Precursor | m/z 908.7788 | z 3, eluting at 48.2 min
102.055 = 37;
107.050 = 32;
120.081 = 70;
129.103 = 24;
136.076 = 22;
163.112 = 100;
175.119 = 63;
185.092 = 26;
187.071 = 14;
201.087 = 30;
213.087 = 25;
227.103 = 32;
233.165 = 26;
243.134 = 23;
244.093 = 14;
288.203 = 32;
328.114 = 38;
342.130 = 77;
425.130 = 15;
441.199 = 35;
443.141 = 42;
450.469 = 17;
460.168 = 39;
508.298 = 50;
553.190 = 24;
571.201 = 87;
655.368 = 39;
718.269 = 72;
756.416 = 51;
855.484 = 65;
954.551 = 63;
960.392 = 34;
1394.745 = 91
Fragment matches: 175.119 y1 | 508.298 y4 | 655.368 y5 | 756.416 y6 | 855.484 y7 | 954.551 y8 | 1394.745 y12 | 213.087 b2 | 328.114 b3 | 443.141 b4 | 571.201 b5 | 718.269 b6 | 960.392 b8 | 425.130 b4-H2O | 553.190 b5-H2O | 185.092 a2 | 201.087 int AE | 227.103 int PE | 243.134 int LE | 244.093 int DQ | 342.130 int PED | 441.199 int PEDV | 102.055 immonium E | 120.081 immonium F
Best match: [Delta:H(2)C(2)]-EGDDQFLEVAEAPEDVVVTFPVHR
Match confidence: 90%
Monoisotopic mass: 2723.3079 Da | Error: +2.5 ppm | Explained intensity: 78% | Bonds covered: 13 of 23 | From protein: Alpha-1-B glycoprotein (A1BG, F6VJR6) | Organism: Equus caballus | Measured neutral mass: 2723.315 Da

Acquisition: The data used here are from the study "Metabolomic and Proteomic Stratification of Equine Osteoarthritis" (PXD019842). Sample organism: Equus caballus. Sample conditions: material: synovial fluid; extract: native (no depletion). The sample was digested using trypsin. Instrument used: Q Exactive.